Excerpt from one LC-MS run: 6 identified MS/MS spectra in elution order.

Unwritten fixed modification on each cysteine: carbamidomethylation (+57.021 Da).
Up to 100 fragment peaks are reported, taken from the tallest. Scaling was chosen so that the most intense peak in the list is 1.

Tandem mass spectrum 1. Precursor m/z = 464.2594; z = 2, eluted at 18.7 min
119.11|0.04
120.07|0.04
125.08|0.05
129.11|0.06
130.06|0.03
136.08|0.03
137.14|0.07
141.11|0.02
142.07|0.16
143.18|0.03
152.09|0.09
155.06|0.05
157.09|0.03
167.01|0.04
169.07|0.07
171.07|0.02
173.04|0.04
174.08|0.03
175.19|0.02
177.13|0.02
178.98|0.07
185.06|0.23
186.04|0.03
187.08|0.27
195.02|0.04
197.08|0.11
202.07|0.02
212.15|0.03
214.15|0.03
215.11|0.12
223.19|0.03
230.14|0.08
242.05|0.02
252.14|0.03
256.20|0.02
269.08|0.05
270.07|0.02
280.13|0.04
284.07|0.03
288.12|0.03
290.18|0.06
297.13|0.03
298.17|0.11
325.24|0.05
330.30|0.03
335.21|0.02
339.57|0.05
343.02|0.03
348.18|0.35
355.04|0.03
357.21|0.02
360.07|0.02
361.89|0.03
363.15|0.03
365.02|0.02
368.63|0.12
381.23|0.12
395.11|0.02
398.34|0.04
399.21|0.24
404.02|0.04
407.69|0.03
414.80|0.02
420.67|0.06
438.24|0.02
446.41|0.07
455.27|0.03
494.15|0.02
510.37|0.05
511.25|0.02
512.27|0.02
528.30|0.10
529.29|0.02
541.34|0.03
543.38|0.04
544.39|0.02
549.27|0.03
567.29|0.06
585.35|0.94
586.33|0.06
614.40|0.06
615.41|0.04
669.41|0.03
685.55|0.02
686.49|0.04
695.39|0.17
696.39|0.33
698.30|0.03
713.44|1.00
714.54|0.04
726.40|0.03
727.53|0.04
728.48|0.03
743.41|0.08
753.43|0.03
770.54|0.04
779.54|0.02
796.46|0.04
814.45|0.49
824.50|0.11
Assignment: LTQGETLR(+10)
ID confidence: 0.99
Molecular formula: C32[13C]6H68N8[15N]4O14
Calculated mass: 926.5061 Da
Intensity explained: 62%
Species: Homo sapiens
Assignments:
| m/z | ion |
|---|---|
| 713.44 | y6 |
| 585.35 | y5 |
| 814.45 | y7 |
| 348.18 | y6-H2O^2 |
| 696.39 | y6-NH3 |
| 187.08 | a2 |
| 399.21 | y3 |
| 185.06 | y1 |
| 695.39 | y6-H2O |
| 381.23 | y3-H2O |
| 215.11 | b2 |
| 298.17 | y2 |
| 197.08 | b2-H2O |
| 528.30 | y4 |
| 743.41 | b7 |
| 567.29 | y5-H2O |
| 586.33 | y5+i |
| 325.24 | b3-H2O |
| 796.46 | y7-H2O |
| 714.54 | y6+i |
| 726.40 | b7-NH3 |

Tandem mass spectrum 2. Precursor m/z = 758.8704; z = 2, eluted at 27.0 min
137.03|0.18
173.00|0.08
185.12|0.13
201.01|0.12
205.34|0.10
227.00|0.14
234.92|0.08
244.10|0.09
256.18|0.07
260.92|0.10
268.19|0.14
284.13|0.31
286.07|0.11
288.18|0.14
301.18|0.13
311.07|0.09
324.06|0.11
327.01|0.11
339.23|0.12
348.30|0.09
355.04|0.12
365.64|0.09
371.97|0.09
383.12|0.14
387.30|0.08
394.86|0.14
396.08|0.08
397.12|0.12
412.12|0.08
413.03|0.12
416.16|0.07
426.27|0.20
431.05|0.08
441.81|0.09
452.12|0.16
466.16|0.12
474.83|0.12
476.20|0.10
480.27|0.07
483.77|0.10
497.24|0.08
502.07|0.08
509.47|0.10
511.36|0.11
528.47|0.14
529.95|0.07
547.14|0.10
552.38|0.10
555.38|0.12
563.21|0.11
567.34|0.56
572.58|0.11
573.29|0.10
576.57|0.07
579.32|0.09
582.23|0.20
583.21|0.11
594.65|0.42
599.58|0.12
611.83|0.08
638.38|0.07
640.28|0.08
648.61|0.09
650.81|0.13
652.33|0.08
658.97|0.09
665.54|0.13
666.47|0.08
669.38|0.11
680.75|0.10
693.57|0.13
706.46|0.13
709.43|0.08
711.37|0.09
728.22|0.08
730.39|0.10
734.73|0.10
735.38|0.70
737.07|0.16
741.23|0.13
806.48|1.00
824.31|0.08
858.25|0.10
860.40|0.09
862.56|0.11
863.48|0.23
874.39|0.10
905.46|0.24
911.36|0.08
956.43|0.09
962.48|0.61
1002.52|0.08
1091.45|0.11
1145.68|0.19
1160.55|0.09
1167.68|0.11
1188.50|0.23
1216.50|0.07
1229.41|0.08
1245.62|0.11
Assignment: AEAGPEGVAPAPEGEK(+8)
ID confidence: 0.99
Molecular formula: C58[13C]6H101N15[15N]2O25
Calculated mass: 1515.7297 Da
Intensity explained: 39%
Species: Homo sapiens
Assignments:
| m/z | ion |
|---|---|
| 806.48 | y8 |
| 735.38 | y7 |
| 962.48 | y10 |
| 567.34 | y5 |
| 594.65 | y12^2 |
| 284.13 | y2 |
| 905.46 | y9 |
| 1188.50 | y12 |
| 426.27 | b5 |
| 301.18 | a4 |
| 201.01 | b2 |
| 555.38 | b6 |
| 1245.62 | y13 |
| 1091.45 | y11 |
| 244.10 | a3 |
| 711.37 | b8 |
| 311.07 | b4-H2O |
| 658.97 | y14^2 |
| 173.00 | a2 |
| 1216.50 | b14-NH3 |
| 638.38 | y6 |

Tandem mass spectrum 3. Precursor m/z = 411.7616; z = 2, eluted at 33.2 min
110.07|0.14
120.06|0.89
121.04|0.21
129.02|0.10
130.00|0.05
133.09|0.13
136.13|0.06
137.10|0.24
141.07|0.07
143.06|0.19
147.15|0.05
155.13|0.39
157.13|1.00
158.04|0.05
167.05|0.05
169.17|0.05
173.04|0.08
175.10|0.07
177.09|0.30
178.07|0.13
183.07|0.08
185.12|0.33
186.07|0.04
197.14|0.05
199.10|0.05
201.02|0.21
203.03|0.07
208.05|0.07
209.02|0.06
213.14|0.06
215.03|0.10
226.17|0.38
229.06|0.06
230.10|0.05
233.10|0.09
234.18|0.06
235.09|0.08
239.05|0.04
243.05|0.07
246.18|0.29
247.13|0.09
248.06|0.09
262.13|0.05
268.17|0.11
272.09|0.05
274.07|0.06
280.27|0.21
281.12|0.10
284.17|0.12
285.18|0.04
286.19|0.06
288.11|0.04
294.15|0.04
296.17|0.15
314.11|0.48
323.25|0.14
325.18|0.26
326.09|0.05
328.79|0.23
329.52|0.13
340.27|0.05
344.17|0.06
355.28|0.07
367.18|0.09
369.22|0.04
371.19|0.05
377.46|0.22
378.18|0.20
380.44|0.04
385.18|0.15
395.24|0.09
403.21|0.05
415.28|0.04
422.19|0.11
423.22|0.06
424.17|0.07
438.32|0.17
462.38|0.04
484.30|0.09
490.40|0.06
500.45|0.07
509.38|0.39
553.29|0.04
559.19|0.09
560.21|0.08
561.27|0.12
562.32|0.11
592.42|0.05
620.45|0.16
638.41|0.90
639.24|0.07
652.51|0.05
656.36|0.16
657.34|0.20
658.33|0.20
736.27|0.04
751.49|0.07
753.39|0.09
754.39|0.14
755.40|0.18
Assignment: ALEALVAK(+8)
ID confidence: 0.99
Molecular formula: C31[13C]6H67N7[15N]2O11
Calculated mass: 821.5102 Da
Intensity explained: 37%
Species: Homo sapiens
Assignments:
| m/z | ion |
|---|---|
| 157.13 | a2 |
| 638.41 | y6 |
| 314.11 | b3 |
| 155.13 | y1 |
| 509.38 | y5 |
| 226.17 | y2 |
| 185.12 | b2 |
| 325.18 | y3 |
| 137.10 | y1-H2O |
| 438.32 | y4 |
| 296.17 | b3-H2O |
| 385.18 | b4 |
| 367.18 | b4-H2O |
| 639.24 | y6+i |
| 751.49 | y7 |
| 286.19 | a3 |
| 167.05 | b2-H2O |

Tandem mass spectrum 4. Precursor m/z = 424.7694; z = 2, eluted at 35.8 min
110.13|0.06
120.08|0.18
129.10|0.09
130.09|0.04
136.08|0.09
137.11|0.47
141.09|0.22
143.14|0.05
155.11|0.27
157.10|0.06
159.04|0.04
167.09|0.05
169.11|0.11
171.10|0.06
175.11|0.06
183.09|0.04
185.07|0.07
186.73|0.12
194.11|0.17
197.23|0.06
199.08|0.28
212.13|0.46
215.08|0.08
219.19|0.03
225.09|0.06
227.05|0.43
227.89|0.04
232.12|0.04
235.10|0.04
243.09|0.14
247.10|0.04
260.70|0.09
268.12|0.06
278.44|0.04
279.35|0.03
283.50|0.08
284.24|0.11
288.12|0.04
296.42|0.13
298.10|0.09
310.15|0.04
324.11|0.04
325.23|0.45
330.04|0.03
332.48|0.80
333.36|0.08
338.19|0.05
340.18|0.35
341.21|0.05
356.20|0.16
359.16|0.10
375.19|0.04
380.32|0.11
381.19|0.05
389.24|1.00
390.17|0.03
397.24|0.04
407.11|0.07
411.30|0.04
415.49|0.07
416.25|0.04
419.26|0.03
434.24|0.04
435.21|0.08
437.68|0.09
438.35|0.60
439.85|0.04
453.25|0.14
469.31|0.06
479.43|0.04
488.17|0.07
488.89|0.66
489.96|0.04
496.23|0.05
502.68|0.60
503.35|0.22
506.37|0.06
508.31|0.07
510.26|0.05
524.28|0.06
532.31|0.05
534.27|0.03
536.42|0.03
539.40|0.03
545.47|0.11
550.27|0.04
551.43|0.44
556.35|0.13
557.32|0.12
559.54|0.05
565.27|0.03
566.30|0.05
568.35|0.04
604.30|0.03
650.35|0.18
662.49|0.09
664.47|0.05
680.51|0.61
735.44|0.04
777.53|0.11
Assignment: APEIIIGK(+8)
ID confidence: 0.99
Molecular formula: C33[13C]6H69N7[15N]2O11
Calculated mass: 847.5259 Da
Intensity explained: 39%
Species: Homo sapiens
Assignments:
| m/z | ion |
|---|---|
| 389.24 | y7^2 |
| 680.51 | y6 |
| 438.35 | y4 |
| 137.11 | y1-H2O |
| 212.13 | y2 |
| 325.23 | y3 |
| 551.43 | y5 |
| 155.11 | y1 |
| 141.09 | a2 |
| 194.11 | y2-H2O |
| 169.11 | b2 |
| 777.53 | y7 |
| 298.10 | b3 |
| 662.49 | y6-H2O |
| 506.37 | b5-H2O |
| 524.28 | b5 |
| 411.30 | b4 |

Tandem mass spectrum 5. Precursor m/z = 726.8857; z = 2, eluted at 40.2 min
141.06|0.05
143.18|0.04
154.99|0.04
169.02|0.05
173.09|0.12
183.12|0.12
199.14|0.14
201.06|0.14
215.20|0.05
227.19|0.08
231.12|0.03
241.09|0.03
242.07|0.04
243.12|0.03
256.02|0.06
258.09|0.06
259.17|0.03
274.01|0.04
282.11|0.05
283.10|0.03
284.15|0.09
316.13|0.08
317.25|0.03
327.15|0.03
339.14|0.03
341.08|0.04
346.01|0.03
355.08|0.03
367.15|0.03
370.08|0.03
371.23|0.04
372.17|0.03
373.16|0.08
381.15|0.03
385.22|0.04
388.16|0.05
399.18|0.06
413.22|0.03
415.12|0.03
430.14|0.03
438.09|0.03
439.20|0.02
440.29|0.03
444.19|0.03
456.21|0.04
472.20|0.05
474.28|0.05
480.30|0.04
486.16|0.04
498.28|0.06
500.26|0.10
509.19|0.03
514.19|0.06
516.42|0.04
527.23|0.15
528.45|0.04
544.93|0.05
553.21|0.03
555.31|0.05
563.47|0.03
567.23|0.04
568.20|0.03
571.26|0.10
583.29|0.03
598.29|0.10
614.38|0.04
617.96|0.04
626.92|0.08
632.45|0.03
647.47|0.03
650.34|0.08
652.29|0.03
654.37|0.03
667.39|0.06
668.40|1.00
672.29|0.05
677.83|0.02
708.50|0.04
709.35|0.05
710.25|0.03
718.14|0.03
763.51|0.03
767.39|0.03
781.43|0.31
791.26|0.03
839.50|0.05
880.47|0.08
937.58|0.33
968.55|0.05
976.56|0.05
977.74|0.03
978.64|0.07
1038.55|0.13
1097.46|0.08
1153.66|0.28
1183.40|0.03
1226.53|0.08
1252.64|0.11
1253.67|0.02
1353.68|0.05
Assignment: VTVDTGVIPASEEK(+8)
ID confidence: 0.99
Molecular formula: C56[13C]6H105N13[15N]2O24
Calculated mass: 1451.7599 Da
Intensity explained: 51%
Species: Homo sapiens
Assignments:
| m/z | ion |
|---|---|
| 668.40 | y6 |
| 937.58 | y9 |
| 781.43 | y7 |
| 1153.66 | y11 |
| 201.06 | b2 |
| 1038.55 | y10 |
| 183.12 | b2-H2O |
| 173.09 | a2 |
| 1252.64 | y12 |
| 571.26 | y5 |
| 500.26 | y4 |
| 284.15 | y2 |
| 626.92 | y12^2 |
| 880.47 | y8 |
| 650.34 | y6-H2O |
| 498.28 | b5-H2O |
| 282.11 | b3-H2O |
| 1353.68 | y13 |
| 555.31 | b6-H2O |
| 672.29 | b7 |
| 413.22 | y3 |
| 654.37 | b7-H2O |
| 767.39 | b8-H2O |
| 415.12 | b4 |
| 1253.67 | y12+i |

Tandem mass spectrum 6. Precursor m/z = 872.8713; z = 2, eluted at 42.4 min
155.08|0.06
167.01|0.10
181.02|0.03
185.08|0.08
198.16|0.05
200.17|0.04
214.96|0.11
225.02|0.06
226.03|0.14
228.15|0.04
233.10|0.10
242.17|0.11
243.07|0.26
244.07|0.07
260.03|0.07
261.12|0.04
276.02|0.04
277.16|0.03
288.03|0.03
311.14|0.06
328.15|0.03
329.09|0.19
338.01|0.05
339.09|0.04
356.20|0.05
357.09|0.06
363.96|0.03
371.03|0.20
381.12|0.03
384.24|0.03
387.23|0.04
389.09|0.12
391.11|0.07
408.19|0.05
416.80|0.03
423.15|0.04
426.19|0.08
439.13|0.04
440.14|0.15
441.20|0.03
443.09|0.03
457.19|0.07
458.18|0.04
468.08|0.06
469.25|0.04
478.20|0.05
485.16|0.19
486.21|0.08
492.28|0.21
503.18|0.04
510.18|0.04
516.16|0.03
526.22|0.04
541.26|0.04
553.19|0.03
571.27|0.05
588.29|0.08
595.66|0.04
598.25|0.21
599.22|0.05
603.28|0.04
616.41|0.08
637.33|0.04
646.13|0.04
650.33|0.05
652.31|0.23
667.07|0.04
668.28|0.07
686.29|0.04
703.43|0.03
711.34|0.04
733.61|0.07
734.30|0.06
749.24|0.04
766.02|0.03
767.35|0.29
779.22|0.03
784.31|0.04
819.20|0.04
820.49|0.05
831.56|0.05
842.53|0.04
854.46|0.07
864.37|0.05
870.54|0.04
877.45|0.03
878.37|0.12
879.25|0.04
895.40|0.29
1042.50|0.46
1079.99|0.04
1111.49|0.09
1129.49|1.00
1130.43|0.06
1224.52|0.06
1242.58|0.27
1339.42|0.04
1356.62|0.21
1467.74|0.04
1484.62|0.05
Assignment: EMQNLSFQDCYSSK(+8)
ID confidence: 0.99
Molecular formula: C66[13C]6H109N17[15N]2O27S2
Calculated mass: 1743.7324 Da
Intensity explained: 61%
Species: Homo sapiens
Assignments:
| m/z | ion |
|---|---|
| 1129.49 | y9 |
| 1042.50 | y8 |
| 767.35 | y6 |
| 895.40 | y7 |
| 1242.58 | y10 |
| 243.07 | b2-H2O |
| 652.31 | y5 |
| 492.28 | y4 |
| 1356.62 | y11 |
| 598.25 | b5-H2O |
| 371.03 | b3-H2O |
| 329.09 | y3 |
| 485.16 | b4-H2O |
| 389.09 | b3 |
| 878.37 | y7-NH3 |
| 242.17 | y2 |
| 233.10 | a2 |
| 1111.49 | y9-H2O |
| 616.41 | b5 |
| 588.29 | a5 |
| 155.08 | y1 |
| 1224.52 | y10-H2O |
| 311.14 | y3-H2O |
| 1130.43 | y9+i |
| 1484.62 | y12 |
| 503.18 | b4 |
| 1467.74 | y12-NH3 |
| 686.29 | b6-NH3 |
| 879.25 | y7-NH3+i |
| 749.24 | y6-H2O |
| 261.12 | b2 |
| 703.43 | b6 |
| 877.45 | y7-H2O |

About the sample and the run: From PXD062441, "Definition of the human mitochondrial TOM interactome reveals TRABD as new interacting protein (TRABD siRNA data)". The specimen is from Homo sapiens. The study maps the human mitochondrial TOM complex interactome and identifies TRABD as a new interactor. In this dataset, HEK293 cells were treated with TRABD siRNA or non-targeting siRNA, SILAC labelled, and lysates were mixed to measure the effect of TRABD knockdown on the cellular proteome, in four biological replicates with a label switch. Conditions of this sample: strain: HEK293 Flp-In T-REx; material: whole cell lysate; medium: SILAC DMEM high glucose with 10% dialyzed FBS; time: 72 h after siRNA transfection; silac mix: TRABD siRNA versus non-targeting siRNA. enzyme=trypsin. Mass spectrometer Orbitrap Ascend, fragmentation HCD. Fragment tolerance: 0.5 m/z.